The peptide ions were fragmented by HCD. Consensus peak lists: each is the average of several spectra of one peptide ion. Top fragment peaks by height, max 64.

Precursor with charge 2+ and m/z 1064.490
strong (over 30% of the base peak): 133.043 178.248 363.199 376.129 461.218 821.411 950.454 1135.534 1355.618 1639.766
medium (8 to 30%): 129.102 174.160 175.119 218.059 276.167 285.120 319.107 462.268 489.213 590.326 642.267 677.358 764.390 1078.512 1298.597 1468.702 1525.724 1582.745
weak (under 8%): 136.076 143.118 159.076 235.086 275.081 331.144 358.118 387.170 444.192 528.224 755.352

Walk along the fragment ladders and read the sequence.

For precursor m/z 1064.490 and charge 2+: neutral mass 2126.965 Da.

y series | from C-terminus | start H2O + H+ (19.018):
y1 175.119: +156.101 = R
y2 276.167: +101.048 = T
y3 363.199: +87.032 = S
y4 462.268: +99.069 = V
y? 590.326: +128.058 = a gap, perhaps Q, or A + G
y? 677.358: +87.032 = S
y? 764.390: +87.032 = S
y? 821.411: +57.021 = G
y? 950.454: +129.043 = E
y? 1078.512: +128.058 = Q
y? 1135.534: +57.022 = G
y? 1298.597: +163.063 = Y
y? 1355.618: +57.021 = G
y? 1468.702: +113.084 = L/I
y? 1525.724: +57.022 = G
y? 1582.745: +57.021 = G
y? 1639.766: +57.021 = G
Last y ion to MH+: 488.21 = residues not identified by this step

b ladder, starting at 1.007 for a proton, read from the N-terminus:
b2 159.076: +158.069 = a gap, perhaps A + S, or G + T
b? 319.107: +160.031 = a gap, perhaps C + G
b? 376.129: +57.022 = G
b? 489.213: +113.084 = L/I

These singly charged ions give only part of the sequence: [158.069 Da][160.031 Da]GLGGGLGYGQEGSS[128.058 Da]VSTR. L is written for L/I.

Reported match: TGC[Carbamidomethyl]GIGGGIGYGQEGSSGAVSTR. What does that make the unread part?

158.069 = TG (calculated 158.069)
160.031 = C[Carbamidomethyl] (calculated 160.031)
128.058 = GA (calculated 128.059)
Whole peptide: calculated 2126.965 Da, measured 2126.965.

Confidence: very high, 99%
Fragment matches: 1355.618 = y14; 1135.534 = y12; 1639.766 = y18; 821.411 = y9; 363.199 = y3; 950.454 = y10; 461.218 = a5; 376.129 = b4; 133.043 = imm. C(cam); 175.119 = y1; 1298.597 = y13; 1582.745 = y17; 590.326 = y6; 677.358 = y7; 462.268 = y4; 1525.724 = y16; 642.267 = b8-H2O; 218.059 = internal GC[Carbamidomethyl]; 489.213 = b5; 1468.702 = y15; 319.107 = b3; 764.390 = y8; 276.167 = y2; 1078.512 = y11; 528.224 = b6-H2O; 275.081 = internal GC[Carbamidomethyl]G; 358.118 = b4-H2O; 755.352 = b9-H2O; 159.076 = b2; 331.144 = internal C[Carbamidomethyl]GI; 136.076 = imm. Y